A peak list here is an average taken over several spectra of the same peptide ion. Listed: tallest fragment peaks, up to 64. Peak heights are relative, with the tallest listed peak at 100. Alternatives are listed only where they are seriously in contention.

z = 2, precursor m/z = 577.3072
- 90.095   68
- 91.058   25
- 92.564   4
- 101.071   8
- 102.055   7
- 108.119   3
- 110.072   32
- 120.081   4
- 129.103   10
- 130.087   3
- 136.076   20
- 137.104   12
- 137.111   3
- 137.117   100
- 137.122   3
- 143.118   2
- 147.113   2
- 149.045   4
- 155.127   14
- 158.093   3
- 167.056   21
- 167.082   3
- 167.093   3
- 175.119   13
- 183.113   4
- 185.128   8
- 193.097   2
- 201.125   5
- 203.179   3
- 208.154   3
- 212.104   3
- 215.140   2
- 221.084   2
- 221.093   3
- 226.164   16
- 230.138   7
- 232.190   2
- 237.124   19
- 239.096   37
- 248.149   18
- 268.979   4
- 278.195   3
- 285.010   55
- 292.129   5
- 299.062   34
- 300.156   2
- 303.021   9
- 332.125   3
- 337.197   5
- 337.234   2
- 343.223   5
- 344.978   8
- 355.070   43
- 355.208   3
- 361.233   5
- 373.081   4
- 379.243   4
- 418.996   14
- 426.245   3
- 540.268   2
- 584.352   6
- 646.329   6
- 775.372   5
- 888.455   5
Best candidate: EK[Label:13C(6)15N(2)]LEGYAEAK[Label:13C(6)15N(2)]
Probability: 0.99
Mods: a heavy SILAC label on K2 and a heavy SILAC label on K10
Calculated mass: 1152.5998 Da
Protein: Valine--tRNA ligase (valS, P07118)
Position in protein: 929-938
Taxon: Escherichia coli
Order not shown by the fragments: E1-K2, G5-Y6
Assigned peaks: 155.127 = y(1) | 226.164 = y(2) | 355.208 = y(3) | 426.245 = y(4) | 646.329 = y(6) | 775.372 = y(7) | 888.455 = y(8) | 379.243 = b(3) | 137.117 = y(1)-18 | 208.154 = y(2)-18 | 337.197 = y(3)-18 | 248.149 = b(2)-18 | 361.233 = b(3)-18 | 102.055 = a(1) | 136.076 = imm. Y

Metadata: The sample comes from Escherichia coli. Fragmentation was carried out by HCD.